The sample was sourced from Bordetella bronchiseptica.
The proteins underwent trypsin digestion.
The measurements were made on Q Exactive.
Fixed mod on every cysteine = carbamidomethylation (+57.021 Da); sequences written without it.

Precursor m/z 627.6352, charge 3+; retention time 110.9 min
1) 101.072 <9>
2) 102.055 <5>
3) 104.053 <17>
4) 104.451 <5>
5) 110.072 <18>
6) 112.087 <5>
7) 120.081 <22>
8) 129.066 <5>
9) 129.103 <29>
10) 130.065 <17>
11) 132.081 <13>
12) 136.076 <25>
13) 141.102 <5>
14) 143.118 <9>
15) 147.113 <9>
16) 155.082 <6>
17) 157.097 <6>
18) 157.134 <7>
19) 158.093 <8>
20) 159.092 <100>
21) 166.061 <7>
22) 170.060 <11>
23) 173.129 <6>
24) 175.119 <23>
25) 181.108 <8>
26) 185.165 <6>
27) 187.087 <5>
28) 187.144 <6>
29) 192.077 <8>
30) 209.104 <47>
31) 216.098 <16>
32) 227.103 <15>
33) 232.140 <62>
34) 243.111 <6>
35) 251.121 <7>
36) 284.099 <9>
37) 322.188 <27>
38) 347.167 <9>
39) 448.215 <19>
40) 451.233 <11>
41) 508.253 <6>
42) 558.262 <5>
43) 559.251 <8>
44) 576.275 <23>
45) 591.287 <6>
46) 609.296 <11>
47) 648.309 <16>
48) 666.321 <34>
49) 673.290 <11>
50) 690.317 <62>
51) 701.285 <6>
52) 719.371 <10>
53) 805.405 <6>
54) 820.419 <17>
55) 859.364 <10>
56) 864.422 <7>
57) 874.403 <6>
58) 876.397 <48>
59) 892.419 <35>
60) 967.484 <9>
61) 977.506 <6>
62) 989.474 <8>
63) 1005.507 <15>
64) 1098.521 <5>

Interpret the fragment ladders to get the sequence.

Converting the precursor at m/z 627.6352 (3+) to neutral mass gives 1879.884 Da.

y ions, from the C-terminus, starting at water plus a proton (19.018):
y1 175.119: +156.101 = R
y2 232.140: +57.021 = G
y3 347.167: +115.027 = D
y4 448.215: +101.048 = T
y5 576.275: +128.060 = Q
y6 690.317: +114.042 = N
y7 876.397: +186.080 = W
y8 989.474: +113.077 = L/I
Remaining mass between the last y ion and MH+: 891.42 = a gap (residues unknown)

b series, read from the N-terminus, starting from a proton (1.007):
b2 209.104: +208.097 = possibly A + H (order not shown)
b3 322.188: +113.084 = L/I
b4 451.233: +129.045 = E
b5 508.253: +57.020 = G
b6 609.296: +101.043 = T
b7 666.321: +57.025 = G
b9 892.419: +226.098 = possibly E + P (order not shown)
b10 1005.507: +113.088 = L/I

What the steps support is [208.097]LEGTG[226.098]LWNQTDGR; they leave the rest open. Read L as L or I.

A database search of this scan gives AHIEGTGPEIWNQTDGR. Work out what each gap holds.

AH accounts for the 208.097 gap (calc. 208.096).
PE accounts for the 226.098 gap (calc. 226.095).
Whole peptide: calculated 1879.881 Da, measured 1879.884.

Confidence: 99%
Matched peaks:
- 175.12: y1
- 232.14: y2
- 347.17: y3
- 448.22: y4
- 576.28: y5
- 690.32: y6
- 876.40: y7
- 989.47: y8
- 209.10: b2
- 322.19: b3
- 451.23: b4
- 508.25: b5
- 609.30: b6
- 666.32: b7
- 892.42: b9
- 1005.51: b10
- 158.09: y1-17
- 216.10: y4-17^2+
- 558.26: y5-18
- 559.25: y5-17
- 673.29: y6-17
- 859.36: y7-17
- 591.29: b6-18
- 648.31: b7-18
- 874.40: b9-18
- 181.11: a2
- 864.42: a9
- 977.51: a10
- 155.08: internal GP
- 227.10: internal PE
- 243.11: internal NQ
- 101.07: imm(Q)
- 102.06: imm(E)
- 110.07: imm(H)
- 112.09: imm(R-17)
- 159.09: imm(W)
Likely co-fragmented peptide: GVMFTGSTEVAR, 2+, precursor 627.81. Ions: b2 157.10, y7 719.37, y8 820.42, y9 967.48, y10 1098.52